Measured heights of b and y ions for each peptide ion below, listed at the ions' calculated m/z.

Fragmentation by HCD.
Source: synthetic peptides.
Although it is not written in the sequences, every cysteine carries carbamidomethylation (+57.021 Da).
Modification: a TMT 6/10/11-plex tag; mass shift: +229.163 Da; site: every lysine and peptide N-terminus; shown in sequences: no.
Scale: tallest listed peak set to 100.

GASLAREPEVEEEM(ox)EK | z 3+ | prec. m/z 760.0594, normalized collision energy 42
287.19	24	b1
358.23	25	b2
376.28	100	y1
393.25	73	b6^2
445.26	51	b3
457.77	27	b7^2
505.32	52	y2
558.34	75	b4
570.81	59	b9^2
620.35	19	b10^2
629.38	55	b5
684.87	48	b11^2
749.39	60	b12^2
785.48	8	b6
813.91	46	b13^2
914.53	9	b7

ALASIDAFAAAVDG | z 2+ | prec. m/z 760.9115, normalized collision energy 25
191.07	17	y2
290.13	17	y3
361.17	17	y4
432.21	8	y5
485.33	8	b3
685.44	8	b5
800.47	17	b6
871.51	100	b7
1018.58	42	b8
1089.61	42	b9
1160.65	33	b10
1231.69	25	b11

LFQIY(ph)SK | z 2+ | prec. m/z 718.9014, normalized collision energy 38
343.25	100	b1
376.28	29	y1
410.21	2	y4^2
463.31	34	y2
474.24	1	y5^2
490.32	59	b2
547.78	1	y6^2
618.38	72	b3
706.34	43	y3
731.47	33	b4
819.42	34	y4
947.48	2	y5
974.49	13	b5
1061.53	5	b6
1094.55	41	y6

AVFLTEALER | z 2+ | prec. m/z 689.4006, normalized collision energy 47
175.12	100	y1
301.21	97	b1
304.16	10	y2
400.28	74	b2
416.23	2	y7^2
417.25	7	y3
488.28	33	y4
547.34	81	b3
617.33	5	y5
660.43	34	b4
718.37	5	y6
761.48	17	b5
831.46	5	y7
890.52	13	b6
961.56	4	b7
978.53	6	y8
1077.59	3	y9

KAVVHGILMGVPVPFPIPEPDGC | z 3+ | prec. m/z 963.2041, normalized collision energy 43
179.05	13	y1
236.07	14	y2
329.74	2	b2^2
351.10	12	y3
379.27	9	b3^2
428.80	10	b4^2
448.15	77	y4
497.33	22	b5^2
525.84	100	b6^2
577.19	1	y5
582.39	61	b7^2
587.43	8	b1
638.93	37	b8^2
658.47	9	b2
674.24	12	y6
704.45	8	b9^2
732.96	26	b10^2
757.53	15	b3
782.49	8	b11^2
856.60	13	b4
993.66	6	b5
1050.68	6	b6
1163.77	4	b7
1276.85	3	b8
1407.89	2	b9
1464.91	3	b10
1563.98	2	b11

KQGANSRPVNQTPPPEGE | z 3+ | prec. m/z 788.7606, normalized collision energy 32
148.06	3	y1
205.08	7	y2
422.28	1	b4^2
431.18	14	y4
479.30	1	b5^2
528.23	50	y5
587.43	2	b1
600.86	7	b7^2
625.28	85	y6
698.92	3	b9^2
726.33	2	y7
755.95	5	b10^2
819.98	19	b11^2
870.50	100	b12^2
919.03	5	b13^2
967.55	1	b14^2
1080.60	5	b16^2
1109.11	1	b17^2

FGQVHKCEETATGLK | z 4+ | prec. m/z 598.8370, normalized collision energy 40
245.18	2	y2^2
376.28	100	y1
377.24	7	b1
385.91	19	b6^3
399.73	17	b5^2
434.26	14	b2
439.25	28	b7^3
482.26	45	b8^3
489.36	30	y2
525.28	47	b9^3
546.38	84	y3
558.96	15	b10^3
562.32	76	b3
577.99	5	y11^3
578.36	27	b6^2
582.64	3	b11^3
635.33	2	b13^3
647.43	58	y4
658.37	4	b7^2
661.39	60	b4
718.47	22	y5
722.89	10	b8^2
787.41	17	b9^2
797.95	8	y10^2
798.45	17	b5
819.51	14	y6
837.94	7	b10^2
866.48	5	y11^2
873.46	5	b11^2
948.56	5	y7
952.49	3	b13^2
1237.63	4	y9

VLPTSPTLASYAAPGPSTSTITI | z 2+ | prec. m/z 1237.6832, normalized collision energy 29
233.15	2	y2
329.24	3	b1
442.32	8	b2
640.42	3	b4
727.46	7	b5
819.45	6	y8
876.47	2	y9
925.56	2	b7
973.52	97	y10
1038.64	7	b8
1044.56	17	y11
1109.68	11	b9
1115.59	3	y12
1196.71	7	b10
1359.77	10	b11
1430.81	32	b12
1501.85	100	b13
1655.92	3	b15